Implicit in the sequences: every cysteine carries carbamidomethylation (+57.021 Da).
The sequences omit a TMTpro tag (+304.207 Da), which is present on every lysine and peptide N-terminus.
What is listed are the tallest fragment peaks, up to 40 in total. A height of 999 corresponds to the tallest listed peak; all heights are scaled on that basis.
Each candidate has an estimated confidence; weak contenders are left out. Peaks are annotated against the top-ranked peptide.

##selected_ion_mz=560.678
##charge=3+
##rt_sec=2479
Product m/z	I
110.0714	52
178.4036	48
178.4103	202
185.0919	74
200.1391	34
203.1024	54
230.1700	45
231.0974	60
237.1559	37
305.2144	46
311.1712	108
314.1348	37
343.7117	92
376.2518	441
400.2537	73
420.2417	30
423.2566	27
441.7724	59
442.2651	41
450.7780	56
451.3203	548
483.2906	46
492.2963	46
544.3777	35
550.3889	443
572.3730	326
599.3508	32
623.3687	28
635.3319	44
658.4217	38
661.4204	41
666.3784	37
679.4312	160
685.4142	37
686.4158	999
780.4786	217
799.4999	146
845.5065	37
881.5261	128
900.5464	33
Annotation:
internal TT-H2O	185.0919
internal TT	203.1024
internal TE	231.0974
cleaved tag	305.2144
internal PVN	311.1712
b1	376.2518
y1	451.3203
a3	544.3777
y2	550.3889
b3	572.3730
a4	658.4217
y3-H2O	661.4204
y3	679.4312
b4	686.4158
y4	780.4786
b5	799.4999
y5	881.5261
b6	900.5464
Best match: APVNITTEVK - high
Modified residues: only the fixed ones | Elemental formula: C63[13C]14H132N14[15N]4O22 | Calculated mass: 1679.0115 Da | Matched intensity: 77% | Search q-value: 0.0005 | Peptide ends: one end was not made by the enzyme | Stretches of unproven order: P2-V3

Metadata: Sampled organism(s): Homo sapiens. Conditions of this sample: strain: HCT116; material: cell lysate; extract: soluble fraction after 48-58 °C heat gradient; multiplexed treatments: water control, O-acetyl-ADP-ribose, ADP-ribose, nicotinamide, NAD, AMP (1 mM each). The sample was digested using trypsin. Data were collected with HCD fragmentation on Orbitrap Fusion Lumos.